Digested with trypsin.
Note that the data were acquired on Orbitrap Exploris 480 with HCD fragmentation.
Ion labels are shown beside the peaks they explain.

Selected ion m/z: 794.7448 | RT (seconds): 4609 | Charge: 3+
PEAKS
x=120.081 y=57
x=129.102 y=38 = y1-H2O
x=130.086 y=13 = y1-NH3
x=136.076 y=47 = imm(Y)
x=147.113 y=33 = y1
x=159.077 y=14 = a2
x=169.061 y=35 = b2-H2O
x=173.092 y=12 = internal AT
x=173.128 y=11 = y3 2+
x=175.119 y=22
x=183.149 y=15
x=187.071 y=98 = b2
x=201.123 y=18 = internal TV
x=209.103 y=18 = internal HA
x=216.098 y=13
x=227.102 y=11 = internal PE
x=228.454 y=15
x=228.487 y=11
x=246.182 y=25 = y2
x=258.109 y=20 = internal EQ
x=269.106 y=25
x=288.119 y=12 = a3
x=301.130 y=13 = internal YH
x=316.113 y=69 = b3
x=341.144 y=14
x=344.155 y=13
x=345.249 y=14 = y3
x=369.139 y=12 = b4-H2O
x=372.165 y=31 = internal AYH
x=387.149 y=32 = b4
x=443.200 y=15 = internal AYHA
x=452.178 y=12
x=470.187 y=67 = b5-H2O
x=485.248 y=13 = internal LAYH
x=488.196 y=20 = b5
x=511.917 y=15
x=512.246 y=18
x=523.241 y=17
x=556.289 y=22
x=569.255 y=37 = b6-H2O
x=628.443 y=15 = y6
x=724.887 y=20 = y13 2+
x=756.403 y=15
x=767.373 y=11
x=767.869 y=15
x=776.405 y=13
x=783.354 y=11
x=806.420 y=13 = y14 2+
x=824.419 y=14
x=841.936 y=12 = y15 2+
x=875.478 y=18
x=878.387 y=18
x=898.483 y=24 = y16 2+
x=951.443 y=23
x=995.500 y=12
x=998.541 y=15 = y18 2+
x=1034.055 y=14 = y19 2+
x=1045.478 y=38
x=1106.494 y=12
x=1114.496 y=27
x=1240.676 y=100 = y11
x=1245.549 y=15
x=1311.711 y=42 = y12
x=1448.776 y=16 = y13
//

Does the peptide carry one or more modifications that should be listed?
Yes. On the peptide: acetylation on the N-terminus.

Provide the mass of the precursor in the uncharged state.
The value is 2381.213 Da, the product of (m/z − 1.00728) and 3.

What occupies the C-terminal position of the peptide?
Residue: lysine (K).

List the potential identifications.
[+42.0106]-SGEATVLAYHAPEEQEGLLVVK, 99%

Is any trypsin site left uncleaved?
Zero missed sites.

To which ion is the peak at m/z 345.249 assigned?
m/z 345.249 = y3; the last 3 residues (VVK), charge 1+.

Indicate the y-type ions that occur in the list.
y1, y2, y3, y6, y11, y12, y13, y14, y15, y16, y18 and y19.